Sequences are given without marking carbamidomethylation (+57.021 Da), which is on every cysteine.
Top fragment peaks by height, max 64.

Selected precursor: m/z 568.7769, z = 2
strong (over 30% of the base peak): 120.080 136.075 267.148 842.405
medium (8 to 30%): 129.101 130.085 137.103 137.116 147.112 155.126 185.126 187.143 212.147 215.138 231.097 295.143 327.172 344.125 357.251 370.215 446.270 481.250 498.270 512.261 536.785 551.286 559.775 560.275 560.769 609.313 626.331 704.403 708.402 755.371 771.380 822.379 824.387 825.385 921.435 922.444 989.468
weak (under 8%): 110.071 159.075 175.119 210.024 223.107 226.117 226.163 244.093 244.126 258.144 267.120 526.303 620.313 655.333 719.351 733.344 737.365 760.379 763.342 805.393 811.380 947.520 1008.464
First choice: FFSEQQQSK[+8.0142]
Probability: 0.99
Modifications: a heavy SILAC label on K9
Elemental formula: C44[13C]6H73N11[15N]2O17
Calculated mass: 1135.5389 Da
Precursor error: +0.3 ppm
Intensity explained: 44%
Protein match: Protein PRRC2C (PRRC2C, Q9Y520)
Protein positions: 2824-2832
Order not shown by the fragments: Q7-S8
Peak identities: imm(F) (120.080) | y1-H2O (137.116) | y1 (155.126) | a2 (267.148) | b2 (295.143) | y3 (370.215) | y4-NH3 (481.250) | y4 (498.270) | y5 (626.331) | y6-H2O (737.365) | y6 (755.371) | y7-H2O (824.387) | y7-NH3 (825.385) | y7 (842.405) | y8 (989.468)

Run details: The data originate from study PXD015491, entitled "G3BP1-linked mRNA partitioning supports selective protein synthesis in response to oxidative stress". Origin (species): Homo sapiens. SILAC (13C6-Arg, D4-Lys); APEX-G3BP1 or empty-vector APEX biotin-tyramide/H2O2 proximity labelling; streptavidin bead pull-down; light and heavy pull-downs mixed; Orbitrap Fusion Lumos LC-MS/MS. Conditions of this sample: strain: PC-3; material: cells; extract: streptavidin pull-down of APEX-biotinylated proteins; silac mix: light empty-vector APEX control and heavy APEX-G3BP1. For digestion, trypsin was used. Acquired on Orbitrap Fusion Lumos with HCD.